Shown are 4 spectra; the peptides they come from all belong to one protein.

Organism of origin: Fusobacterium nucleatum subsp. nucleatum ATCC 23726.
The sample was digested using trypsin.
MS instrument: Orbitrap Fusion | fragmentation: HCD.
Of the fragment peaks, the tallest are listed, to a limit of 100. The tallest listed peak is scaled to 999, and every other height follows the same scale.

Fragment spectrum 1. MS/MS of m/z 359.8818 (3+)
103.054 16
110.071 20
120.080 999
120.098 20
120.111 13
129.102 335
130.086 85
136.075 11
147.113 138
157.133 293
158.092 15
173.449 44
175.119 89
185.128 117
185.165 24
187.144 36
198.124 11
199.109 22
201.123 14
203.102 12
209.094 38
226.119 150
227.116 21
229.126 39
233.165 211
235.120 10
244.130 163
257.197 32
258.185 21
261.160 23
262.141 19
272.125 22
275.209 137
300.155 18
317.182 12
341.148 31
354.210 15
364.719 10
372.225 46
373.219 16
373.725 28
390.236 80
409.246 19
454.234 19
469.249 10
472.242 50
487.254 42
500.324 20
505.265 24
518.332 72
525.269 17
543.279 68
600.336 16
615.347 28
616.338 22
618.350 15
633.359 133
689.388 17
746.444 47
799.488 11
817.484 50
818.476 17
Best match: FIALDKDKK [0.99]
Annotation: imm F at 120.080, y1-H2O+ at 129.102, y1-NH3+ at 130.086, y1+ at 147.113, internal IA-CO at 157.133, internal IA at 185.128, a2+ at 233.165, internal DK at 244.130, y2-H2O+ at 257.197, y2-NH3+ at 258.185, b2+ at 261.160, y2+ at 275.209, internal ALD at 300.155, y5++ at 317.182, p-NH3+++ at 354.210, y6-H2O++ at 364.719, y3-H2O+ at 372.225, y6++ at 373.725, y3+ at 390.236, y7++ at 409.246, internal LDKD at 472.242, internal DKDK at 487.254, y4-H2O+ at 500.324, y4+ at 518.332, y5-H2O+ at 615.347, y5-NH3+ at 616.338, y5+ at 633.359, y6+ at 746.444, y7+ at 817.484

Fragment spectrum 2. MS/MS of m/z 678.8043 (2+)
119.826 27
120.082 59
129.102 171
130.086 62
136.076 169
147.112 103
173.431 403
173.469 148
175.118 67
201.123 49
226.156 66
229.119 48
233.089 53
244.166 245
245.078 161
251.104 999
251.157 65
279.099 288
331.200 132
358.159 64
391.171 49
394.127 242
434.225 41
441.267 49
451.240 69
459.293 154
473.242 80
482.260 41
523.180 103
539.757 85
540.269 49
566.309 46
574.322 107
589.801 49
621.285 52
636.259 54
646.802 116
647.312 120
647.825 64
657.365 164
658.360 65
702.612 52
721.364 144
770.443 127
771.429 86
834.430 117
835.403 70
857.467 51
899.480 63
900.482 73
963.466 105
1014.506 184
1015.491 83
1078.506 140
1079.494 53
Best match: DYDELM(+15.99)DKSPK [0.99]
Annotation: y1-H2O+ at 129.102, y1-NH3+ at 130.086, imm Y at 136.076, y1+ at 147.112, y2-H2O+ at 226.156, y2+ at 244.166, internal DE at 245.078, a2+ at 251.104, b2+ at 279.099, y3+ at 331.200, internal DEL at 358.159, b3+ at 394.127, y4+ at 459.293, y8-H2O++ at 473.242, y9++ at 539.757, y5+ at 574.322, y10++ at 621.285, b5+ at 636.259, p-CH4SO++ at 646.802, y6+ at 721.364, y7-CH4SO+ at 770.443, y7+ at 834.430, y8-CH4SO+ at 899.480, y8-CH4SO+ M+1 at 900.482, y8+ at 963.466, y9-CH4SO+ at 1014.506, y9+ at 1078.506

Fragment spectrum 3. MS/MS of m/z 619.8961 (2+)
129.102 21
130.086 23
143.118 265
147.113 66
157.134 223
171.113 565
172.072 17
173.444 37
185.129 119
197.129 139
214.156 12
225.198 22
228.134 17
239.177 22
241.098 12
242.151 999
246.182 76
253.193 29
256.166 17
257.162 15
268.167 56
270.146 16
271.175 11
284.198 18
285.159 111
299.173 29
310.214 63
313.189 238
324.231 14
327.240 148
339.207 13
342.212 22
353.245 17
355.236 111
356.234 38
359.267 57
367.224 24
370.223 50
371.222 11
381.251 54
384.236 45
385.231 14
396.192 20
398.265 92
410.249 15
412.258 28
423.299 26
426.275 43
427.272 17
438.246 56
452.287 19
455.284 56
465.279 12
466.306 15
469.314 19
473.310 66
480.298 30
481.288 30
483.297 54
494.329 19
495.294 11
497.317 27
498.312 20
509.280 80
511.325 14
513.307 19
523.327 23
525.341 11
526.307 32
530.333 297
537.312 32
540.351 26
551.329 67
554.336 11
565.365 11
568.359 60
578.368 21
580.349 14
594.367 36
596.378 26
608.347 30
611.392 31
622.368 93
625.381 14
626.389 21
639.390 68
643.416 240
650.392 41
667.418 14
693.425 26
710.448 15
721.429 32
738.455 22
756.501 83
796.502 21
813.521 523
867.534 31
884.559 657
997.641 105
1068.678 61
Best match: GLAIAGLIGNLVK [0.99]
Annotation: y1-H2O+ at 129.102, y1-NH3+ at 130.086, a2+ at 143.118, y1+ at 147.113, internal LA-CO at 157.134, b2+ at 171.113, internal GN at 172.072, internal LA at 185.129, a3+ at 214.156, internal NL at 228.134, b3+ at 242.151, y2+ at 246.182, internal AIA at 256.166, internal GLI at 284.198, internal IGN at 285.159, internal AIAG at 313.189, a4+ at 327.240, b4+ at 355.236, y3+ at 359.267, b5+ at 426.275, b6-H2O+ at 465.279, y4+ at 473.310, b6+ at 483.297, y5-NH3+ at 513.307, y5+ at 530.333, b7-H2O+ at 578.368, b7+ at 596.378, y6-NH3+ at 626.389, y6+ at 643.416, y7+ at 756.501, y8-NH3+ at 796.502, y8+ at 813.521, y9-NH3+ at 867.534, y9+ at 884.559, y10+ at 997.641, y11+ at 1068.678

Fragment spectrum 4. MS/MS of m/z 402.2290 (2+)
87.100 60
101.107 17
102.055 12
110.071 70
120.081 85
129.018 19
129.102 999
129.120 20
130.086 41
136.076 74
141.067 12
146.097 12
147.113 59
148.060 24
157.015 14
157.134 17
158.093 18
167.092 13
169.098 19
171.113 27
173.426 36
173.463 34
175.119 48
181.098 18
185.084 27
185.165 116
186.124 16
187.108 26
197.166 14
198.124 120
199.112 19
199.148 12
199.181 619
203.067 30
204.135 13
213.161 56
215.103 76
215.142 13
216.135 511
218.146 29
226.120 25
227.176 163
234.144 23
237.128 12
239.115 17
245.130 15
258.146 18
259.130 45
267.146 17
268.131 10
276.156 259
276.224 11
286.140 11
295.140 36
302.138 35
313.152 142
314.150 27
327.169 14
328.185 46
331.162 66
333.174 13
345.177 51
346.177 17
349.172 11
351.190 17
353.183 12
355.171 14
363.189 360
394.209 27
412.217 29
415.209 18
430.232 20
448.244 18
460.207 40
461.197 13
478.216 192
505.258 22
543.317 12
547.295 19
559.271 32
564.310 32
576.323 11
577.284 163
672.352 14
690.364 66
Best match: ILVDSKE [0.99]
Annotation: imm K at 101.107, imm E at 102.055, y1+ at 148.060, a2+ at 199.181, b2+ at 227.176, y2-H2O+ at 258.146, y2-NH3+ at 259.130, y2+ at 276.156, internal VDS at 302.138, internal DSK-H2O at 313.152, internal LVD at 328.185, internal DSK at 331.162, y3-H2O+ at 345.177, y3+ at 363.189, internal VDSK at 430.232, y4-H2O+ at 460.207, y4+ at 478.216, y5-H2O+ at 559.271, y5+ at 577.284, y6-H2O+ at 672.352, y6+ at 690.364

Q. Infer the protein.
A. L-serine ammonia-lyase (sdaA, D5RCJ4).

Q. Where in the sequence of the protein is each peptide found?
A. FIALDKDKK (88-96), DYDELMDKSPK (113-123), GLAIAGLIGNLVK (263-275), ILVDSKE (402-408).

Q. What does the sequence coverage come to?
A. Covered residues: 40/408 (10%).